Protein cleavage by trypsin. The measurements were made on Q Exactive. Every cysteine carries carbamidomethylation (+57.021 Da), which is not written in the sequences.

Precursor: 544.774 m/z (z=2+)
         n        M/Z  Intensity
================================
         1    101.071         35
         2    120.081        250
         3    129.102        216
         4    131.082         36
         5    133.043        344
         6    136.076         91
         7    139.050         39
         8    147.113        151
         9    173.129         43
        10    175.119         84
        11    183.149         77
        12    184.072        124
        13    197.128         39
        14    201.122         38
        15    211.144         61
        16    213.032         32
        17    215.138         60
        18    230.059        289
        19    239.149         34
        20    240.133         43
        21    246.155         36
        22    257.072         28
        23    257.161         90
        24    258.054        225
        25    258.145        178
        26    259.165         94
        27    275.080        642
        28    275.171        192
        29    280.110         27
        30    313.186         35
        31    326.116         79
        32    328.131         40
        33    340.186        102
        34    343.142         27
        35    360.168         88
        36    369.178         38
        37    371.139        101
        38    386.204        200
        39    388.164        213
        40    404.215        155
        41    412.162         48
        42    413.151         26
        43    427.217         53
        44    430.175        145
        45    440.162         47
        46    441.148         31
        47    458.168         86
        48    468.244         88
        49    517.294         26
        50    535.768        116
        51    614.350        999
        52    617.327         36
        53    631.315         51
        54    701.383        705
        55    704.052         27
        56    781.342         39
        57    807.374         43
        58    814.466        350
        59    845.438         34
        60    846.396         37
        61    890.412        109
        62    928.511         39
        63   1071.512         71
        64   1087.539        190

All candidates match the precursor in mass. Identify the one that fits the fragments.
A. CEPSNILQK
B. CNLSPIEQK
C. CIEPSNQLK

Answer B: CNLSPIEQK.

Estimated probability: 99%
Fragment ions: imm(Q) (101.07) | y1-H2O (129.10) | a1 (133.04) | y1 (147.11) | internal LS-CO (173.13) | internal PI-CO (183.15) | internal LS (201.12) | internal PI (211.14) | b2-H2O (257.07) | y2-H2O (257.16) | b2-NH3 (258.05) | y2-NH3 (258.15) | b2 (275.08) | y2 (275.17) | internal PIE (340.19) | a3 (360.17) | b3-NH3 (371.14) | y3-H2O (386.20) | b3 (388.16) | y3 (404.22) | internal SPIE (427.22) | b4-NH3 (458.17) | internal PIEQ (468.24) | y4 (517.29) | p-H2O²⁺ (535.77) | y5 (614.35) | y6 (701.38) | y7 (814.47) | y8 (928.51)